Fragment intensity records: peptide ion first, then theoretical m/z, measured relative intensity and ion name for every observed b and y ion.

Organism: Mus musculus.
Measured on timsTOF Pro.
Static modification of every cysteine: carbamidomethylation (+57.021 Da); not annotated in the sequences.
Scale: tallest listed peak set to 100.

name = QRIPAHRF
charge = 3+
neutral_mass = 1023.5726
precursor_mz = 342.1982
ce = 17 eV
# m/z	I(rel)	assignment
314.172	20.5	y(5)^2
322.187	12.8	y(2)
398.251	35.2	b(3)
430.254	27.3	b(7)^2
448.764	14.2	y(7)^2
459.246	51.1	y(3)
495.304	21.0	b(4)
530.283	100.0	y(4)
566.341	18.5	b(5)
627.336	21.0	y(5)
740.420	11.1	y(6)
END

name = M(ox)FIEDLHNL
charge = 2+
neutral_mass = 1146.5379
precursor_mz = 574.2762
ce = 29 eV
# m/z	I(rel)	assignment
295.111	12.9	b(2)
383.204	20.5	y(3)
408.195	60.8	b(3)
496.288	25.1	y(4)
537.238	29.8	b(4)
611.315	35.7	y(5)
652.265	21.1	b(5)
740.357	100.0	y(6)
765.349	14.0	b(6)
853.441	80.7	y(7)
902.408	18.7	b(7)
1000.510	33.3	y(8)
END

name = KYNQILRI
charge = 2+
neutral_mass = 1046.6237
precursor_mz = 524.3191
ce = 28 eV
# m/z	I(rel)	assignment
401.287	29.9	y(3)
406.208	30.5	b(3)
514.371	50.3	y(4)
534.267	44.9	b(4)
642.430	68.3	y(5)
647.351	38.3	b(5)
756.473	96.4	y(6)
760.435	26.3	b(6)
919.536	100.0	y(7)
END

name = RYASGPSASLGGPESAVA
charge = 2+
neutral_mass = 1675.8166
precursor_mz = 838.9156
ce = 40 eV
# m/z	I(rel)	assignment
391.209	100.0	b(3)
478.241	90.9	b(4)
535.262	100.0	b(5)
573.288	59.7	y(6)
630.309	13.0	y(7)
632.315	37.7	b(6)
719.347	32.5	b(7)
790.384	93.5	b(8)
800.415	11.7	y(9)
877.416	75.3	b(9)
887.447	29.9	y(10)
958.484	11.7	y(11)
990.500	41.6	b(10)
1047.522	58.4	b(11)
1104.543	96.1	b(12)
END

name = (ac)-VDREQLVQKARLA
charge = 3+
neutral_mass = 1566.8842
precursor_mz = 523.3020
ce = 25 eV
# m/z	I(rel)	assignment
413.214	26.4	b(3)
430.277	30.2	y(4)
542.257	22.5	b(4)
558.372	35.7	y(5)
670.315	27.1	b(5)
686.431	100.0	y(6)
713.910	41.9	y(12)^2
783.400	79.1	b(6)
785.499	48.8	y(7)
882.468	19.4	b(7)
1010.527	29.5	b(8)
END

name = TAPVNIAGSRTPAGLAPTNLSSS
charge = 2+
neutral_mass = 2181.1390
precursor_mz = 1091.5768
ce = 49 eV
# m/z	I(rel)	assignment
369.213	65.5	b(4)
596.340	83.3	b(6)
667.377	67.9	b(7)
705.341	73.8	y(7)
776.378	100.0	y(8)
946.484	60.7	y(10)
967.532	42.8	b(10)
END

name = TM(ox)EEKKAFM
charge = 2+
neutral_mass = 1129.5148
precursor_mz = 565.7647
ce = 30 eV
# m/z	I(rel)	assignment
297.127	100.0	y(2)
378.133	48.9	b(3)
496.259	60.0	y(4)
507.176	36.7	b(4)
624.354	73.3	y(5)
635.271	11.1	b(5)
753.396	58.9	y(6)
763.365	76.7	b(6)
834.403	40.0	b(7)
882.439	10.0	y(7)
981.471	60.0	b(8)
END